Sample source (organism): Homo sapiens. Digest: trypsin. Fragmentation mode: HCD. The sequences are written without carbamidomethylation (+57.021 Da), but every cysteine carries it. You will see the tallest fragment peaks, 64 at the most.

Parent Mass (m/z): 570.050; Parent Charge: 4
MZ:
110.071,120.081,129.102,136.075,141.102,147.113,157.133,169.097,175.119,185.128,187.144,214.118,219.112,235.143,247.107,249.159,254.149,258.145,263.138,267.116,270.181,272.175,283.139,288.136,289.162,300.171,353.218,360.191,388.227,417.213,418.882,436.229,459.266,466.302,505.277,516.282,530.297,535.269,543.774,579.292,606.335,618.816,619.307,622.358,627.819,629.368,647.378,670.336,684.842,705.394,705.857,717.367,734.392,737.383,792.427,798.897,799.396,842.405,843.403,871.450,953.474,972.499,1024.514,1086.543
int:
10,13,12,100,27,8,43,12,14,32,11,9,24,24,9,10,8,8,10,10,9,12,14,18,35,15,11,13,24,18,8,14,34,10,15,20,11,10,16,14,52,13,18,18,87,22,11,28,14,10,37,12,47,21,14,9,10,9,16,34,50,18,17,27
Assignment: VGLYTIYVNPANTHQFAVGGR
Est. probability: 99%
Modifications: none
Elemental formula: C104H157N29O29
Calculated mass: 2276.1702 Da
Explained intensity: 62%
Organism: Homo sapiens
Fragment ions:
H immonium 110.071
F immonium 120.081
a2 129.102
Y immonium 136.075
internal PA-CO 141.102
internal PA 169.097
y1 175.119
internal VN 214.118
internal FA 219.112
internal YV-CO 235.143
internal YV 263.138
b3 270.181
internal NPA 283.139
y3 289.162
y4 388.227
y12+++ 418.882
y8++ 436.229
y5 459.266
b5-H2O 516.282
y10++ 543.774
y11++ 579.292
y6 606.335
y12-H2O++ 618.816
y12-NH3++ 619.307
y12++ 627.819
b6-H2O 629.368
b6 647.378
y13++ 684.842
y7-NH3 717.367
y7 734.392
b7-H2O 792.427
y8 871.450
y9 972.499
y10 1086.543